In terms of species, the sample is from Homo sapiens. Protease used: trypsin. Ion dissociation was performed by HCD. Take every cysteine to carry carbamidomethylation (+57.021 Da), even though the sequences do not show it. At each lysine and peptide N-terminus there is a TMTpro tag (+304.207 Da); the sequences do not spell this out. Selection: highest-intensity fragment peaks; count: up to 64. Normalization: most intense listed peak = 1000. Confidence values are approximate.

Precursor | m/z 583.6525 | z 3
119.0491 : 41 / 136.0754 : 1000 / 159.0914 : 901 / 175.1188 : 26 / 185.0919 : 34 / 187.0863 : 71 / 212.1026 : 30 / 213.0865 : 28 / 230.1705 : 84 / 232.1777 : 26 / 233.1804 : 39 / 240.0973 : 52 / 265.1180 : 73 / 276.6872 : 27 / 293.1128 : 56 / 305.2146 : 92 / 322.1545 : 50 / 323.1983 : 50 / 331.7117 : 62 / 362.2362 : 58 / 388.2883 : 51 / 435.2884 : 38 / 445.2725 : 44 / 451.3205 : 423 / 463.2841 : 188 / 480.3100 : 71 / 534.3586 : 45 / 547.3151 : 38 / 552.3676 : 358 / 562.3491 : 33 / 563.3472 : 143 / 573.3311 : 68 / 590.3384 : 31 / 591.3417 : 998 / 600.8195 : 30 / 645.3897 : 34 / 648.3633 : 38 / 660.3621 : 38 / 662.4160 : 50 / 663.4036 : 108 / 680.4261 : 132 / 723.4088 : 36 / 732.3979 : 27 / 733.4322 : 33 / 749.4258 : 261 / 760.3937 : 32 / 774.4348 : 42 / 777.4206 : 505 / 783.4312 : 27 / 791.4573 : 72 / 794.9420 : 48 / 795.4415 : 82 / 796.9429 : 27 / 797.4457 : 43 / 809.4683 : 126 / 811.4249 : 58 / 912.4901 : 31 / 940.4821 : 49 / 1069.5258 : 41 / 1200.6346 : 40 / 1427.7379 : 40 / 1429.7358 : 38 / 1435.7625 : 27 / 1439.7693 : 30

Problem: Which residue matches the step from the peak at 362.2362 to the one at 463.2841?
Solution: The gap is 101.0479, which matches threonine (T), residue mass 101.0477.

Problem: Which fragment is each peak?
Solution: 451.32 = y1 | 552.37 = y2 | 276.69 = y2++ | 680.43 = y3 | 809.47 = y4 | 362.24 = b1 | 463.28 = b2 | 591.34 = b3 | 777.42 = b4 | 940.48 = b5 | 1069.53 = b6 | 534.36 = y2-H2O | 662.42 = y3-H2O | 663.40 = y3-NH3 | 331.71 = y3-H2O++ | 791.46 = y4-H2O | 445.27 = b2-H2O | 573.33 = b3-H2O | 760.39 = b4-NH3 | 435.29 = a2 | 563.35 = a3 | 749.43 = a4 | 912.49 = a5 | 265.12 = YE-CO internal | 293.11 = YE internal | 136.08 = immonium Y | 159.09 = immonium W | 305.21 = whole tag

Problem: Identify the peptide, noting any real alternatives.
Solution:
* GTQWYEQTK: high

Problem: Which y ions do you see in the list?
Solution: y1, y2, y3 and y4.

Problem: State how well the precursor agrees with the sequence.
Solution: By calculation the m/z is 583.6536, which means an error of -1.9 ppm.

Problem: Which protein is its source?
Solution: Anaphase-promoting complex subunit 1 (ANAPC1, Q9H1A4), residues 1640 to 1648.